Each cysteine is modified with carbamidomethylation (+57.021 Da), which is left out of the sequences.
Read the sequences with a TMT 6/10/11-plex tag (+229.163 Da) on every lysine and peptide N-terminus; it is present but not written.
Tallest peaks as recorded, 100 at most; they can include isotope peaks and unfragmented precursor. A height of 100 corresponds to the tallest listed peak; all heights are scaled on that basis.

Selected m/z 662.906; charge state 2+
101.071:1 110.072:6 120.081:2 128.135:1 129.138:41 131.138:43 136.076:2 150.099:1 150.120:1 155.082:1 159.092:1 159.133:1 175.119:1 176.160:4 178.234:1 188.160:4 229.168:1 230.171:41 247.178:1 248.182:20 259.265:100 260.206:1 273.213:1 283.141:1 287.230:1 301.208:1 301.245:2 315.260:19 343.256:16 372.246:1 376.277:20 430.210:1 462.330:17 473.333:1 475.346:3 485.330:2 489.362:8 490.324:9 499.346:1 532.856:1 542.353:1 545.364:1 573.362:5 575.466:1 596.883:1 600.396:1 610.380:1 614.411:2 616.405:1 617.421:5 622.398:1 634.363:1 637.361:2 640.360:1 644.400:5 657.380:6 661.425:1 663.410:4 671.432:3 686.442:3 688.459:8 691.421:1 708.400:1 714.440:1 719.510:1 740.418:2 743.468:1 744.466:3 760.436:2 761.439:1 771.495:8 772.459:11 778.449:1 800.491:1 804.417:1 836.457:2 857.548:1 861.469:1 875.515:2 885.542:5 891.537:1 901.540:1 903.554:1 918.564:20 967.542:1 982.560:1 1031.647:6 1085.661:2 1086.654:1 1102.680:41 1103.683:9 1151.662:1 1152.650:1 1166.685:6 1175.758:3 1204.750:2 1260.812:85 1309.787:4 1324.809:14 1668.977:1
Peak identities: 376.277 y1 +K, 489.362 y2 +I, 617.421 y3 +Q, 688.459 y4 +A, 982.560 y6 +FM[+15.9949], 343.256 b1 +I, 490.324 b2 +F, 637.361 b3 +M[+15.9949], 708.400 b4 +A, 836.457 b5 +Q, 600.396 y3-NH3, 671.432 y4-NH3, 771.495 y5-CH4SO, 918.564 y6-CH4SO, 573.362 b3-CH4SO, 644.400 b4-CH4SO, 772.459 b5-CH4SO, 885.542 b6-CH4SO, 315.260 a1, 462.330 a2, 1324.809 precursor, 101.071 imm(Q), 120.081 imm(F), 230.171 intact tag, 128.135 reporter ion, 129.138 reporter ion, 131.138 reporter ion
Assignment: IFM[+15.9949]AQIK
Chance of being right: 99%
Mods: oxidation on M3
Molecular formula: C56[13C]8H107N11[15N]2O14S
Share of listed intensity explained: 45%
Cleavages seen: 6 of 6
From protein: PTS system glucose-specific EIICBA component (ptsG, P20166)
Position in protein: 267-273
Protein's organism: Bacillus subtilis

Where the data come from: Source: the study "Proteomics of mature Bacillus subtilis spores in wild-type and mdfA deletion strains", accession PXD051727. The sample was obtained from Bacillus subtilis PY79. Experimental condition: strain: PY79; material: mature spores; extract: high pH reversed-phase peptide fraction; fraction: 7. Digestion protease: trypsin. Instrument used: Orbitrap Fusion.